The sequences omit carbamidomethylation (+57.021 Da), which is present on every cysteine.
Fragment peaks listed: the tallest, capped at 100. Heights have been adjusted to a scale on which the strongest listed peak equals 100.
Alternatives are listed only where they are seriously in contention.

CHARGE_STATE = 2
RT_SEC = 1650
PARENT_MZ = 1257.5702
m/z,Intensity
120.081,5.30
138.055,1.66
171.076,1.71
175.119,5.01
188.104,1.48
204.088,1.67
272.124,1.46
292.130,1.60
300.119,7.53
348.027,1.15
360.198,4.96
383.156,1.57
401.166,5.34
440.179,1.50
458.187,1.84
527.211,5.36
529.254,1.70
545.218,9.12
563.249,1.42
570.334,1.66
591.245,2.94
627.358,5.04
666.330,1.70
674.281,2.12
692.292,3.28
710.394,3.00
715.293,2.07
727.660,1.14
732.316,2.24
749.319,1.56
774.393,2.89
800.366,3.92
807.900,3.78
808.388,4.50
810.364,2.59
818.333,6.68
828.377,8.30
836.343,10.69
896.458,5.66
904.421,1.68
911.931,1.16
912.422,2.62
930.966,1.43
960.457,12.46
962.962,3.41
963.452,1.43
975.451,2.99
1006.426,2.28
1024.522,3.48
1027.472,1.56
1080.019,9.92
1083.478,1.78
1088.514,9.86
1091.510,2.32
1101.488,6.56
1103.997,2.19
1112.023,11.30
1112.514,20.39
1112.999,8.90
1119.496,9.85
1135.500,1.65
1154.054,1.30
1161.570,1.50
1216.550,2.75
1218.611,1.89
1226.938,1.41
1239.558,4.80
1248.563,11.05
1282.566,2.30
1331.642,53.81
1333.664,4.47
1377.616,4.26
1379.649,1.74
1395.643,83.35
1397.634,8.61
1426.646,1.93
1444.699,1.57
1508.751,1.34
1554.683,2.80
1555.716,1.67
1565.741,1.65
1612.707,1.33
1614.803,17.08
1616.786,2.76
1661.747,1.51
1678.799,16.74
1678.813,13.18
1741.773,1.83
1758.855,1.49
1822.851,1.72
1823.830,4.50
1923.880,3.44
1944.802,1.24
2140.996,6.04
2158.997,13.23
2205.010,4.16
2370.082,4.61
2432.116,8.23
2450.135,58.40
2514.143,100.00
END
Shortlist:
1. SGFP[+15.9949]GETGSP[+15.9949]GIP[+15.9949]GHQGEM[+15.9949]GPLGQR (likely)
Observed mass: 2513.126 Da
Interpreted peaks:
imm. F: 120.081
y1: 175.119
b3: 292.130
internal P[+15.9949]GE: 300.119
y3: 360.198
internal P[+15.9949]GET: 401.166
internal P[+15.9949]GETG: 458.187
internal P[+15.9949]GETGS: 545.218
a6: 563.249
y5: 570.334
b6: 591.245
y6: 627.358
b7-H2O: 674.281
b7: 692.292
y7-CH4SO: 710.394
b8: 749.319
y7: 774.393
b9-H2O: 818.333
b9: 836.343
y9-CH4SO: 896.458
y18(2+): 911.931
y9: 960.457
y10-CH4SO: 1024.522
y10: 1088.514
b12-H2O: 1101.488
y22(2+): 1112.023
b12: 1119.496
y11-CH4SO: 1161.570
prec-H2O(2+): 1248.563
y13-CH4SO: 1331.642
y13-H2O: 1377.616
y13: 1395.643
b16: 1554.683
y15: 1565.741
y16-CH4SO: 1614.803
y16: 1678.799
y18-CH4SO: 1758.855
y18: 1822.851
y19: 1923.880
b20: 1944.802
y22-H2O: 2205.010
y23: 2370.082
prec: 2514.143

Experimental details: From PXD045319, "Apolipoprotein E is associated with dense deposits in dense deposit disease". The origin of the sample is Homo sapiens. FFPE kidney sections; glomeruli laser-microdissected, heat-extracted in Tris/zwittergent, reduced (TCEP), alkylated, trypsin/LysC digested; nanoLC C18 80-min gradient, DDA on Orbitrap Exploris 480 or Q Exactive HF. Sample details: material: laser-microdissected glomeruli (FFPE kidney biopsy). Enzyme: trypsin.